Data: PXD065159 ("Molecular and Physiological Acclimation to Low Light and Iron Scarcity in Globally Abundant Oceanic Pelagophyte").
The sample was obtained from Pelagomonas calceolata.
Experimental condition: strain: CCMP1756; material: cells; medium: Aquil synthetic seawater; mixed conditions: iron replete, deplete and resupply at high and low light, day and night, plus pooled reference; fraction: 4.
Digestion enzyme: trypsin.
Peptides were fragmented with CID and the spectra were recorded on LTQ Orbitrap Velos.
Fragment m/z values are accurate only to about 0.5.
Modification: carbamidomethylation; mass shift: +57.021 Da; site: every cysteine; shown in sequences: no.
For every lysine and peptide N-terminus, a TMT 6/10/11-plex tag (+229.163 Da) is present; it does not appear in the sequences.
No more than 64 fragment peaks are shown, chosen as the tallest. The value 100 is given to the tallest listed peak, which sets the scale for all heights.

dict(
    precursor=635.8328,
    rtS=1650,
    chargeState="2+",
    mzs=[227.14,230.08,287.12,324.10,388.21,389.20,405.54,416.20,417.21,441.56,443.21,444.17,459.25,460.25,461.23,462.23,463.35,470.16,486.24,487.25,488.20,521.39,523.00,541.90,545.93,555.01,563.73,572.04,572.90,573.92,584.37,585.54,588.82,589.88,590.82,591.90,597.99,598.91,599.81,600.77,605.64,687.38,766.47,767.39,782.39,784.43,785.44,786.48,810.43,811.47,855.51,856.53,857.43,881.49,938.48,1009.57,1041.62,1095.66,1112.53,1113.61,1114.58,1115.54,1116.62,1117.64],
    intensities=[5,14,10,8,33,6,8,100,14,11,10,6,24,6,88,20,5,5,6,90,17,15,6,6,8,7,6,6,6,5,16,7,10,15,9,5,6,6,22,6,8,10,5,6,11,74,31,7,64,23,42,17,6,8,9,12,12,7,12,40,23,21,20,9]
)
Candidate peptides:
1. GEAPPEAGASR, confident, 99%
Elemental formula: C50[13C]4H88N15[15N]O19 | Calculated monoisotopic mass: 1269.6516 Da | Mass error: -0.4 ppm | Intensity explained: 66% | Bond coverage: 8 of 10 | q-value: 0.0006 | Precursor neutral mass: 1269.651 Da | Residues whose order the peaks leave open: P5-E6, S10-R11
Assignments:
287.12  b1
388.21  a2
416.20  b2
417.21  b2 iso1
443.21  y5-H2O
459.25  a3
461.23  y5
462.23  y5 iso1
487.25  b3
488.20  b3 iso1
584.37  b4
585.54  b4 iso1
687.38  y7
766.47  y8-H2O
767.39  y8-NH3
782.39  a6
784.43  y8
785.44  y8 iso1
810.43  b6
811.47  b6 iso1
855.51  y9
856.53  y9 iso1
881.49  b7
938.48  b8
1009.57  b9